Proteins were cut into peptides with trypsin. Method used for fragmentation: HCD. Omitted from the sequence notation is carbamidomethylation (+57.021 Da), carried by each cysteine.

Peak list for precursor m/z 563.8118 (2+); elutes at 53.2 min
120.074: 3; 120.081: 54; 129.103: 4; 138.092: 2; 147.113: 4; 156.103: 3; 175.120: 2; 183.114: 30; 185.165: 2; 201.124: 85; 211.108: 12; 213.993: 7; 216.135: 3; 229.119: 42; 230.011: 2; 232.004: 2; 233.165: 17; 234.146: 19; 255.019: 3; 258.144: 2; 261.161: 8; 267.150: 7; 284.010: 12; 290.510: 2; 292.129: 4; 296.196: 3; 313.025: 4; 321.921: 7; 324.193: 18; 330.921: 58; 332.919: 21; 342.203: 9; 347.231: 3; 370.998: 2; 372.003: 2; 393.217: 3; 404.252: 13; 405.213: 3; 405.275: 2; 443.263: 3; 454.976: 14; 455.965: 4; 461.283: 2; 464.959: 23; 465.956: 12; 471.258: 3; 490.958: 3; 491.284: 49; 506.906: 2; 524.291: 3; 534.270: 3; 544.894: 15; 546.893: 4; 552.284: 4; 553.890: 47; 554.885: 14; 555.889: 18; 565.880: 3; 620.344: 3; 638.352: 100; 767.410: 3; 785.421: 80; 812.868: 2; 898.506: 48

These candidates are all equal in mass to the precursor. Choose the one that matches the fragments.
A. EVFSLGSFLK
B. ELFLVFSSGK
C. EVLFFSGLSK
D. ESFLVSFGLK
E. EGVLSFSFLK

EVLFFSGLSK, option C. The counts of b and y ions that match are 3 for A, 1 for B, 11 for C, 1 for D and 1 for E.

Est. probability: 0.99
Matched peaks: {"147.113": "y(1)", "234.146": "y(2)", "347.231": "y(3)", "404.252": "y(4)", "491.284": "y(5)", "638.352": "y(6)", "785.421": "y(7)", "393.217": "y(7)++", "898.506": "y(8)", "229.119": "b(2)", "342.203": "b(3)", "129.103": "y(1)-H2O", "216.135": "y(2)-H2O", "620.344": "y(6)-H2O", "767.410": "y(7)-H2O", "211.108": "b(2)-H2O", "324.193": "b(3)-H2O", "471.258": "b(4)-H2O", "201.124": "a(2)", "233.165": "internal-LF-CO", "258.144": "internal-SGL", "261.161": "internal-LF", "292.129": "internal-FSG", "405.213": "internal-FSGL", "120.081": "Imm-F"}